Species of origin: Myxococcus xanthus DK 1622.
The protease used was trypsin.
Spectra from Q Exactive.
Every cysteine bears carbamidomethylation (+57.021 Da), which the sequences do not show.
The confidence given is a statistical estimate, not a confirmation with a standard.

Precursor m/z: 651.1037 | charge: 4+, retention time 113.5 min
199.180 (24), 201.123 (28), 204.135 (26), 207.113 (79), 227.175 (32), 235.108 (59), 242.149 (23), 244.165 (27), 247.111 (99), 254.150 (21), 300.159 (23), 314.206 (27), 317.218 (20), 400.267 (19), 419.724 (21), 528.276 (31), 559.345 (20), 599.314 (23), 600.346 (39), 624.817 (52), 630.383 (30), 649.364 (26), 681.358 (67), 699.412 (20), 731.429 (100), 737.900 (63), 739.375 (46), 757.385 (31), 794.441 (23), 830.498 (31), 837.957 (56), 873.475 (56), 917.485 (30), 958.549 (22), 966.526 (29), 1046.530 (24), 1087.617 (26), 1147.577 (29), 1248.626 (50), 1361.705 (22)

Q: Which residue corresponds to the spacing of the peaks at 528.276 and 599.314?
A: The gap is 71.038, which matches alanine (A), residue mass 71.037.

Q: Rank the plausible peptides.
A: TALQNAASVASLLLTTEAM(+15.99)VAERPK
Probability: 0.99

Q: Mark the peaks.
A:
247.111 int M(+15.99)V
681.358 y12(2+)
737.900 y13(2+)
873.475 y16(2+)
837.957 y15(2+)
624.817 y11(2+)
1248.626 y11
739.375 b8-H2O
600.346 y5
227.175 int LL
528.276 b5
757.385 b8
917.485 y8
966.526 y18(2+)
1147.577 y10
201.123 int SL
244.165 y2
314.206 int SLL
199.180 int LL-CO
1046.530 y9
599.314 b6
242.149 int LQ
794.441 y14(2+)
1361.705 y12
699.412 y6
400.267 y3
Another precursor seems to contribute: SFVDESSIEQVTAELLGK, 3+, precursor 651.33. Ions: y2 204.135, b2 235.108, y3 317.218, y5 559.345, y6 630.383, y7 731.429, y8 830.498